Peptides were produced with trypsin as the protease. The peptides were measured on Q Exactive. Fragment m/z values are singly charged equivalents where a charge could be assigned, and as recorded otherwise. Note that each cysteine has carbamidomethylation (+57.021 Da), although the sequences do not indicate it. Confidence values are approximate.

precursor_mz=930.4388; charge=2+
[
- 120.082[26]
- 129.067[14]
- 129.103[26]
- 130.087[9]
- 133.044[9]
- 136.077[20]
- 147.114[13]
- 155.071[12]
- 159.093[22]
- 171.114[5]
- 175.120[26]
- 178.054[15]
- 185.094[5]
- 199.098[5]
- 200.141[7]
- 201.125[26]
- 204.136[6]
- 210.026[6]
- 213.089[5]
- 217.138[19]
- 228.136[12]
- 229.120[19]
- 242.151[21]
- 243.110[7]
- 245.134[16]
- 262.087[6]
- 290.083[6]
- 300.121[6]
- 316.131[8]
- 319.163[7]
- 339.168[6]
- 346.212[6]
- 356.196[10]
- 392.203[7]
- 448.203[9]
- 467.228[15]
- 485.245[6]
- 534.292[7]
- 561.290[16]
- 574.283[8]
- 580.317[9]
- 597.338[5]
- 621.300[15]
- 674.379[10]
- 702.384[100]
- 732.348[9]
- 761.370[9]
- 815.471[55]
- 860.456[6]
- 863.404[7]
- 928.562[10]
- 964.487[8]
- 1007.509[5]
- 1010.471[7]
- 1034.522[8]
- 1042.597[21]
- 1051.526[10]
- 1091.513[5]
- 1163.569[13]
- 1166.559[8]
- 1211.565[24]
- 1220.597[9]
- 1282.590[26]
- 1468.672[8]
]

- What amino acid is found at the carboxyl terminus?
  Arginine (R).

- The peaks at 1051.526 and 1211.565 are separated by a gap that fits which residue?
  Taking the difference yields 160.039, in agreement with cysteine (C) with carbamidomethylation, residue mass 160.031.

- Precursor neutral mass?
  Mass (neutral) 1858.863 Da, computed as (m/z − 1.00728) × 2.

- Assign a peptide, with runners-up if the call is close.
  1) MLFWACSTNKPEGYR, highly likely

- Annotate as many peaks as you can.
  - 120.082: imm. F
- 133.044: imm. C(cam)
- 136.077: imm. Y
- 159.093: imm. W
- 175.120: y1
- 217.138: a2
- 245.134: b2
- 392.203: b3
- 621.300: y5
- 964.487: y8
- 1051.526: y9
- 1211.565: y10
- 1282.590: y11
- 1468.672: y12

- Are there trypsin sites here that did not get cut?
  None.

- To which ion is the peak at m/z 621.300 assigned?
  m/z 621.300 is assigned as y5, that is, the last 5 residues (PEGYR), charge 1+.

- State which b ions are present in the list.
  b2 and b3.